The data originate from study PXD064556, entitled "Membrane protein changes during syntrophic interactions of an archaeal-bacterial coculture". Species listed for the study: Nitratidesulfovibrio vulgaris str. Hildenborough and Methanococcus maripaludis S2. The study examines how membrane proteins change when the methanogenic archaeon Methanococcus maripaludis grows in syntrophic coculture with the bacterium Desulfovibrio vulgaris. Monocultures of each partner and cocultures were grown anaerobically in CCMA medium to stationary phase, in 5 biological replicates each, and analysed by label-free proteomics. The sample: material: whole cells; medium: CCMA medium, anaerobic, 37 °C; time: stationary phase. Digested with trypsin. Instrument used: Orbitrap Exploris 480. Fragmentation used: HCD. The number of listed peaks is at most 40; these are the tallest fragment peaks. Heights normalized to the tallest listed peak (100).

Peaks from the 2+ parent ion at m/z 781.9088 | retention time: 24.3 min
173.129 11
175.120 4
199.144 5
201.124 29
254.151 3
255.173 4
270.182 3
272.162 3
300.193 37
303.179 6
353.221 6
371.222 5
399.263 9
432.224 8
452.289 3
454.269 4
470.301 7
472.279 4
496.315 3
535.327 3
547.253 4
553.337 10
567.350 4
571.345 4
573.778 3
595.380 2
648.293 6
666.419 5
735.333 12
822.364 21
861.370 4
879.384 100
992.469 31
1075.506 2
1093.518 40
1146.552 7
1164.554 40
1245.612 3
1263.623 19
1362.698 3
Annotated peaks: 175.120 [y1 +R] | 303.179 [y2 +Q] | 432.224 [y3 +E] | 547.253 [y4 +D] | 648.293 [y5 +T] | 735.333 [y6 +S] | 822.364 [y7 +S] | 879.384 [y8 +G] | 992.469 [y9 +L] | 1093.518 [y10 +T] | 1164.554 [y11 +A] | 1263.623 [y12 +V] | 1362.698 [y13 +V] | 201.124 [b2 +SL] | 300.193 [b3 +V] | 399.263 [b4 +V] | 470.301 [b5 +A] | 571.345 [b6 +T] | 861.370 [y8-H2O] | 1075.506 [y10-H2O] | 1146.552 [y11-H2O] | 573.778 [y11-H2O^2] | 1245.612 [y12-H2O] | 452.289 [b5-H2O] | 553.337 [b6-H2O] | 666.419 [b7-H2O] | 173.129 [a2] | 199.144 [int(VV)] | 254.151 [int(VAT-H2O)] | 270.182 [int(VVA)] | 272.162 [int(VAT)]
Potential peptides:
1) SLVVATLGSSTDEQR [near certain, 99%]
Chemical formula: C64H111N19O26 | Monoisotopic mass: 1561.7948 Da | Matched intensity: 92% | Bond coverage: 13 of 14 | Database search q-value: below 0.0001 | Taxon: Nitratidesulfovibrio vulgaris | Precursor neutral mass: 1561.803 Da